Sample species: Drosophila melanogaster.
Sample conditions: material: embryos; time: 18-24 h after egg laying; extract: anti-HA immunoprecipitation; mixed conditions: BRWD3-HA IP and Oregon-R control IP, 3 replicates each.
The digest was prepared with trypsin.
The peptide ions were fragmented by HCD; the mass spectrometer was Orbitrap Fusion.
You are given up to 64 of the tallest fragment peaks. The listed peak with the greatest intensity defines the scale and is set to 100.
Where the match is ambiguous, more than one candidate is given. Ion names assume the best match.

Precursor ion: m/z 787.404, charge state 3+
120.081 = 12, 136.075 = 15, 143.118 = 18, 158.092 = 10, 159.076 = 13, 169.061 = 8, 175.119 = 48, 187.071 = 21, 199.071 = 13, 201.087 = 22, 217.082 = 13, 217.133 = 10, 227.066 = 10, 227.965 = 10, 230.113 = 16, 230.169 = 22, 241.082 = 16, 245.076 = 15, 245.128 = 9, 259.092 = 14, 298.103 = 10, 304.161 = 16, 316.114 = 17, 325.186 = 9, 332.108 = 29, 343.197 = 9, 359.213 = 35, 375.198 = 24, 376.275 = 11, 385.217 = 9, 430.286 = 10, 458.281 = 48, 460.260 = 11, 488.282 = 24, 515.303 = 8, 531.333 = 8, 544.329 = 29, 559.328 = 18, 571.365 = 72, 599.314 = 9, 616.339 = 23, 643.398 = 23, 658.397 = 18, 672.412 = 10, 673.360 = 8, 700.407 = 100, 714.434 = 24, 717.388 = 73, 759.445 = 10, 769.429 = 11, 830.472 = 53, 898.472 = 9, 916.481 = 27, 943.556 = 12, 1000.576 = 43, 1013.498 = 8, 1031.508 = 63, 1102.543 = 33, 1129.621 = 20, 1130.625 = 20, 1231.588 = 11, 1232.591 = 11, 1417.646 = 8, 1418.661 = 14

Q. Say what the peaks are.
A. 175.119 -> y1 +R, 304.161 -> y2 +E, 375.198 -> y3 +A, 488.282 -> y4 +L, 616.339 -> y5 +Q, 717.388 -> y6 +T, 830.472 -> y7 +L, 943.556 -> y8 +L, 1000.576 -> y9 +G, 1129.621 -> y10 +E, 359.213 -> b1 +(+229.16)-E, 458.281 -> b2 +V, 571.365 -> b3 +L, 700.407 -> b4 +E, 916.481 -> b6 +SE, 1031.508 -> b7 +D, 1102.543 -> b8 +A, 1231.588 -> b9 +E, 1417.646 -> b11 +EG, 158.092 -> y1-NH3, 599.314 -> y5-NH3, 769.429 -> b5-H2O, 898.472 -> b6-H2O, 1013.498 -> b7-H2O, 430.286 -> a2, 672.412 -> a4, 159.076 -> int. DA-CO, 187.071 -> int. DA, 199.071 -> int. ES-H2O, 201.087 -> int. AE, 217.082 -> int. ES, 227.066 -> int. ED-H2O, 230.113 -> int. TQ, 241.082 -> int. EE-H2O, 245.076 -> int. ED, 259.092 -> int. EE, 298.103 -> int. EDA-H2O, 316.114 -> int. EDA, 325.186 -> int. LTQ-H2O, 332.108 -> int. SED, 343.197 -> int. LTQ, 230.169 -> tag ion, 1130.625 -> y10 iso1, 1232.591 -> b9 iso1

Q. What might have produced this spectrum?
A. (+229.16)-EVLESEDAEEGLLTQLAER - 99%

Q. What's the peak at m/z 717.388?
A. The peak at m/z 717.388 belongs to y6, i.e. the last 6 residues (TQLAER), charge 1+.

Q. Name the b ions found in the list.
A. b1, b2, b3, b4, b6, b7, b8, b9 and b11.

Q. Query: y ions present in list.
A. y1, y2, y3, y4, y5, y6, y7, y8, y9 and y10.

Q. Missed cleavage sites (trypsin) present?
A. None were missed.